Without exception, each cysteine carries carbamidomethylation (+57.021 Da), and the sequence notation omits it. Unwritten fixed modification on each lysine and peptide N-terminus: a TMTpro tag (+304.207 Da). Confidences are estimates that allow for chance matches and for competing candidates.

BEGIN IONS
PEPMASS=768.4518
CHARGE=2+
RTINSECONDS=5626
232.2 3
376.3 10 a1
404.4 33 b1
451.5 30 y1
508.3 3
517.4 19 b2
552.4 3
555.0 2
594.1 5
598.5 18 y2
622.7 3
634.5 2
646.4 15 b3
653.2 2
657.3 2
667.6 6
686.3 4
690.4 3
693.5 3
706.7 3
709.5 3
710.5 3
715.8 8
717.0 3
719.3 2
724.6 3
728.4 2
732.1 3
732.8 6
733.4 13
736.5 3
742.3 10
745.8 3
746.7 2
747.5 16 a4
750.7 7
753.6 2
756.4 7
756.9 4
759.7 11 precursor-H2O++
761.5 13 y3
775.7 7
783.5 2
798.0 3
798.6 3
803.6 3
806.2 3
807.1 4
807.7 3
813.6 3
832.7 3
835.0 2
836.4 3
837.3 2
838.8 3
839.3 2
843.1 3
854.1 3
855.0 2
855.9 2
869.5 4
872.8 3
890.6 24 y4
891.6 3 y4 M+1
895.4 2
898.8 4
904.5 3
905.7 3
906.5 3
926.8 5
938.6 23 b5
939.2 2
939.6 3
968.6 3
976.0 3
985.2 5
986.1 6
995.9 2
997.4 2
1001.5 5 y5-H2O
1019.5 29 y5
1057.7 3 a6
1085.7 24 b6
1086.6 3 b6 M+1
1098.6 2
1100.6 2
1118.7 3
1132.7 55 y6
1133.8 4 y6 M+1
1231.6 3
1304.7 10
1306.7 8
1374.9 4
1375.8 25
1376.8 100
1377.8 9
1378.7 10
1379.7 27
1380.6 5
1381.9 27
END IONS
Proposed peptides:
1) VIEEYFK - near certain, 99%
Modified residues: only the fixed ones | Elemental formula: C61[13C]14H116N10[15N]4O19 | Error: -0.1 ppm | Matched intensity: 41% | Bond coverage: 6 of 6 | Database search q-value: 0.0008 | From protein: Small ribosomal subunit protein eS12 (Rps12, P63323) | Protein's organism: Mus musculus | Peptide ends: one end was not made by the enzyme | Residues the ladder does not order: none

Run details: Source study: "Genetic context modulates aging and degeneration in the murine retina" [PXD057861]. The sample is from Mus musculus. The sample: material: retina; mixed conditions: nine mouse strains at 4, 12 and 18 months, both sexes, plus pooled carrier channel. Digest: trypsin. Spectra from Orbitrap Eclipse, fragmentation method CID. Fragment masses are of low resolution, good to about 0.5 m/z.